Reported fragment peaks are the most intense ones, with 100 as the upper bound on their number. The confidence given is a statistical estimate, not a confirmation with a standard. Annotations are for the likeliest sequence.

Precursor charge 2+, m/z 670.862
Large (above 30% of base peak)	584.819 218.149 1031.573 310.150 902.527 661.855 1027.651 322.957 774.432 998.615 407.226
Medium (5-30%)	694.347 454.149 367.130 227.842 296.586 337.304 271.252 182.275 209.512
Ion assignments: {"y(2)": 218.149, "y(7)": 774.432, "y(8)": 902.527, "y(9)": 1031.573, "y(10)²⁺": 584.819, "b(3)": 310.150, "p-H2O²⁺": 661.855}
Assignment: ATHEKLTNDIAK (90%)
Mods: none | Chemical formula: C57H97N17O20 | Share of listed intensity explained: 55% | Bonds covered: 5 of 11 | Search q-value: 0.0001 | Order taken from the database: A1-T2, L6-I10, A11-K12

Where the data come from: Species: Thermochaetoides thermophila. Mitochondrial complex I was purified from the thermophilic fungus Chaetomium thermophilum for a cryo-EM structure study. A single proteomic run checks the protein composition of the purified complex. The sample: material: purified mitochondrial complex I. The peptides come from proteins digested with trypsin. The instrument was Orbitrap Fusion Lumos, and the fragmentation method was HCD.